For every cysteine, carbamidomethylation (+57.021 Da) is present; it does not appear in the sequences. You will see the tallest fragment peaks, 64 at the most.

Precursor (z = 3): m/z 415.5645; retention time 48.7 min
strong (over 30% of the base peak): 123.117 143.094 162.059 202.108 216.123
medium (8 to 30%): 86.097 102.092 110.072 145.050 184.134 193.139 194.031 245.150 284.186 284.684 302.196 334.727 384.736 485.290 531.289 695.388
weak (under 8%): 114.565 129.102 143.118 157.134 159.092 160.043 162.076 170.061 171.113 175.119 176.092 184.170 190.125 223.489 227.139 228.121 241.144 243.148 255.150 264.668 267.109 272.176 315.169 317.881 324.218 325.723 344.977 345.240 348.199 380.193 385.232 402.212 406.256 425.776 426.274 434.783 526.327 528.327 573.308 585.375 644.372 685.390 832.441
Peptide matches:
1) VALEHPIYFR, probability 90%
Modifications: none
Calculated mass: 1243.6713 Da
Error: +0.3 ppm
Cleavages seen: 5 of 9
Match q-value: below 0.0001
Source protein: Contains domains for prephenate dehydrogenase and nucleoside-diphosphate-sugar epimerases (TyrA/WcaG, D7FTF3)
Residues: 223-232
Precursor neutral mass: 1243.672 Da
Peaks accounted for: 86.097: immonium L/I, 110.072: immonium H, 143.118: a2+, 171.113: b2+, 175.119: y1+, 348.199: y5++, 573.308: y9++, 695.388: y5+, 832.441: y6+

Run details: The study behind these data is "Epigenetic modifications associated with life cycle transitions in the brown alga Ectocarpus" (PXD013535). Source organism: Ectocarpus siliculosus. The sample: strain: Ec32; material: histones from isolated nuclei; extract: acid-extracted histones, SDS-PAGE gel band, protease digest. Cleaved with trypsin. Run on Q Exactive HF-X, fragmented with HCD.